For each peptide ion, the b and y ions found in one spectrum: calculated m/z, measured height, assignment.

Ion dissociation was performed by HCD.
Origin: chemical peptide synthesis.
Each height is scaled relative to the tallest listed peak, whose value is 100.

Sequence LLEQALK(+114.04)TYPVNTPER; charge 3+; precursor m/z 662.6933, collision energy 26
mz[812.426] = 100 "y7" / mz[406.717] = 40 "y7^2" / mz[616.305] = 28 "y5" / mz[227.175] = 20 "b2" / mz[880.452] = 18 "y14^2"
mz[975.489] = 12 "y8" / mz[1076.537] = 12 "y9" / mz[555.314] = 11 "b5" / mz[668.398] = 11 "b6" / mz[716.383] = 11 "y11^2"
mz[715.373] = 10 "y6" / mz[659.841] = 9 "y10^2" / mz[401.214] = 8 "y3" / mz[751.902] = 8 "y12^2" / mz[356.218] = 7 "b3"
mz[1174.647] = 7 "b9" / mz[488.248] = 6 "y8^2" / mz[1011.583] = 6 "b8" / mz[502.262] = 5 "y4" / mz[484.277] = 4 "b4"
mz[815.931] = 4 "y13^2" / mz[910.536] = 4 "b7" / mz[936.994] = 4 "y15^2" / mz[175.119] = 2 "y1" / mz[587.827] = 2 "b9^2"
mz[1318.675] = 2 "y10"

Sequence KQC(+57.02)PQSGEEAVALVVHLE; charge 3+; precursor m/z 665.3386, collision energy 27
mz[780.461] = 100 "y7" / mz[558.243] = 65 "b10^2" / mz[709.424] = 64 "y6" / mz[596.340] = 51 "y5" / mz[607.777] = 41 "b11^2"
mz[398.203] = 40 "y3" / mz[497.272] = 37 "y4" / mz[643.296] = 36 "b12^2" / mz[879.530] = 32 "y8" / mz[522.724] = 31 "b9^2"
mz[1115.479] = 31 "b10" / mz[148.060] = 28 "y1" / mz[417.191] = 26 "b3" / mz[699.838] = 14 "b13^2" / mz[915.399] = 14 "b8"
mz[261.145] = 13 "y2" / mz[458.203] = 13 "b8^2" / mz[950.567] = 13 "y9" / mz[642.303] = 12 "b5" / mz[1044.442] = 11 "b9"
mz[867.436] = 7 "b16^2" / mz[729.335] = 6 "b6" / mz[740.886] = 6 "y14^2" / mz[789.412] = 6 "y15^2" / mz[1079.609] = 6 "y10"
mz[440.269] = 5 "y8^2" / mz[749.372] = 5 "b14^2" / mz[786.356] = 5 "b7" / mz[869.427] = 5 "y16^2" / mz[1285.584] = 5 "b12"
mz[257.161] = 4 "b2" / mz[390.734] = 4 "y7^2" / mz[923.978] = 4 "b17^2" / mz[1214.547] = 4 "b11" / mz[321.655] = 2 "b5^2"
mz[393.682] = 1 "b7^2"

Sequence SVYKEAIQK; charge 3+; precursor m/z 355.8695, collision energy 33
mz[588.335] = 100 "y5" / mz[147.113] = 50 "y1" / mz[275.171] = 50 "y2" / mz[716.430] = 50 "y6" / mz[459.293] = 45 "y4"
mz[187.108] = 41 "b2" / mz[388.255] = 27 "y3" / mz[358.719] = 23 "y6^2"

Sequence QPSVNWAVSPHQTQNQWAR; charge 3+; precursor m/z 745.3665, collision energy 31
mz[903.443] = 100 "y7" / mz[633.310] = 98 "y10^2" / mz[584.784] = 86 "y9^2" / mz[1031.502] = 67 "y8" / mz[761.879] = 65 "y13^2"
mz[854.919] = 44 "y14^2" / mz[1265.613] = 40 "y10" / mz[676.826] = 38 "y11^2" / mz[911.940] = 32 "y15^2" / mz[802.395] = 29 "y6"
mz[175.119] = 27 "y1" / mz[726.361] = 27 "y12^2" / mz[1352.645] = 24 "y11" / mz[674.337] = 21 "y5" / mz[1168.561] = 21 "y9"
mz[432.235] = 13 "y3" / mz[560.294] = 13 "y4" / mz[1004.990] = 13 "y17^2" / mz[246.156] = 11 "y2" / mz[1451.714] = 5 "y12"
mz[226.119] = 3 "b2" / mz[516.255] = 3 "y8^2"

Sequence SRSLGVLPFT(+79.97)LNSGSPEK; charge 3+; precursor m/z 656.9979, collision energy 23
mz[628.782] = 100 "y11^2" / mz[713.430] = 78 "b7" / mz[718.337] = 36 "y7" / mz[600.346] = 28 "b6" / mz[685.324] = 18 "y12^2"
mz[1256.556] = 12 "y11" / mz[357.219] = 9 "b7^2" / mz[405.745] = 9 "b8^2" / mz[604.294] = 9 "y6" / mz[373.208] = 7 "y3"
mz[626.328] = 6 "b11^2" / mz[683.350] = 6 "b12^2" / mz[798.893] = 5 "b15^2" / mz[831.421] = 5 "y8" / mz[1012.435] = 5 "y9"
mz[479.279] = 4 "b9^2" / mz[517.262] = 4 "y5" / mz[300.677] = 3 "b6^2" / mz[957.552] = 3 "b9" / mz[1159.503] = 3 "y10"
mz[147.113] = 2 "y1" / mz[460.240] = 2 "y4" / mz[726.866] = 2 "b13^2"

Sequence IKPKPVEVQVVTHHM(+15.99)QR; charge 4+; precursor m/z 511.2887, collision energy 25
mz[724.331] = 100 "y5" / mz[600.989] = 98 "y15^3" / mz[788.407] = 55 "y13^2" / mz[362.669] = 52 "y5^2" / mz[559.850] = 20 "b10^2"
mz[510.316] = 15 "b9^2" / mz[825.378] = 15 "y6" / mz[609.384] = 14 "b11^2" / mz[242.186] = 13 "b2" / mz[446.287] = 13 "b8^2"
mz[587.272] = 13 "y4" / mz[659.908] = 13 "b12^2" / mz[512.261] = 11 "y8^2" / mz[576.291] = 11 "y9^2" / mz[525.940] = 7 "y13^3"
mz[643.688] = 7 "y16^3" / mz[625.825] = 6 "y10^2" / mz[462.727] = 5 "y7^2" / mz[450.213] = 4 "y3" / mz[568.638] = 4 "y14^3"
mz[690.346] = 4 "y11^2" / mz[339.239] = 3 "b3" / mz[303.178] = 2 "y2" / mz[413.193] = 2 "y6^2" / mz[417.552] = 2 "y10^3"
mz[792.498] = 2 "b7" / mz[294.140] = 1 "y4^2" / mz[384.529] = 1 "y9^3" / mz[396.753] = 1 "b7^2" / mz[663.455] = 1 "b6"
mz[739.880] = 1 "y12^2"

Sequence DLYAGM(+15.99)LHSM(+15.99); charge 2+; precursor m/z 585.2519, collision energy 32
mz[707.285] = 100 "y6" / mz[778.322] = 92 "y7" / mz[229.118] = 76 "b2" / mz[390.144] = 45 "y3" / mz[941.386] = 39 "y8"
mz[392.182] = 30 "b3" / mz[166.053] = 22 "y1" / mz[503.228] = 19 "y4" / mz[471.196] = 12 "y8^2" / mz[253.085] = 11 "y2"
mz[650.264] = 6 "y5" / mz[389.665] = 4 "y7^2"

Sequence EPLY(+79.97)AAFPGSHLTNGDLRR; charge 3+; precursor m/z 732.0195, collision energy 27
mz[661.850] = 100 "y12^2" / mz[806.421] = 63 "y15^2" / mz[735.384] = 48 "y13^2" / mz[770.903] = 46 "y14^2" / mz[927.936] = 19 "y16^2"
mz[984.478] = 10 "y17^2" / mz[613.323] = 5 "y11^2" / mz[416.225] = 3 "y7^2" / mz[541.297] = 3 "y9^2" / mz[175.119] = 2 "y1"
mz[222.656] = 2 "y3^2" / mz[444.304] = 2 "y3" / mz[472.767] = 2 "y8^2" / mz[365.701] = 1 "y6^2" / mz[584.813] = 1 "y10^2"
mz[872.359] = 1 "b7"

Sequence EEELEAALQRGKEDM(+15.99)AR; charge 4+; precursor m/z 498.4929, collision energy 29
mz[454.570] = 100 "y12^3" / mz[681.351] = 62 "y12^2" / mz[497.584] = 56 "y13^3" / mz[645.833] = 47 "y11^2" / mz[535.279] = 41 "y14^3"
mz[610.314] = 41 "y10^2" / mz[745.873] = 40 "y13^2" / mz[430.891] = 35 "y11^3" / mz[553.772] = 25 "y9^2" / mz[407.212] = 18 "y10^3"
mz[578.293] = 18 "y15^3" / mz[259.092] = 9 "b2" / mz[489.743] = 8 "y8^2" / mz[637.261] = 6 "y5" / mz[393.191] = 4 "y3"
mz[508.218] = 4 "y4" / mz[369.517] = 3 "y9^3" / mz[388.135] = 2 "b3" / mz[802.415] = 2 "y14^2" / mz[501.219] = 1 "b4"

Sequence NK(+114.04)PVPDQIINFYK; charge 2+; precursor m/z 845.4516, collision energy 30
mz[357.188] = 100 "b2" / mz[1333.715] = 76 "y11" / mz[1137.594] = 62 "y9" / mz[571.287] = 16 "y4" / mz[553.309] = 12 "b4"
mz[684.372] = 12 "y5" / mz[569.301] = 10 "y9^2" / mz[925.514] = 9 "y7" / mz[310.176] = 6 "y2" / mz[650.362] = 6 "b5"
mz[788.430] = 5 "y12^2" / mz[457.245] = 4 "y3" / mz[797.456] = 4 "y6" / mz[1236.662] = 4 "y10" / mz[147.113] = 3 "y1"
mz[1040.541] = 3 "y8" / mz[667.361] = 1 "y11^2" / mz[1119.616] = 1 "b9"

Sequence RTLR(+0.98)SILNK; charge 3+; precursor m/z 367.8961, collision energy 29
mz[374.240] = 100 "y3" / mz[261.156] = 60 "y2" / mz[371.240] = 60 "b3" / mz[574.356] = 50 "y5" / mz[147.113] = 29 "y1"
mz[258.156] = 24 "b2" / mz[487.324] = 22 "y4" / mz[478.288] = 17 "b8^2" / mz[528.325] = 9 "b4" / mz[615.357] = 4 "b5"
mz[244.166] = 1 "y4^2" / mz[264.666] = 1 "b4^2"

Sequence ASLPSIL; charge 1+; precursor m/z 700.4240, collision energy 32
mz[429.271] = 100 "y4" / mz[245.186] = 23 "y2" / mz[542.355] = 8 "y5" / mz[369.213] = 6 "b4" / mz[456.245] = 6 "b5"
mz[332.218] = 5 "y3" / mz[272.160] = 4 "b3" / mz[569.329] = 3 "b6"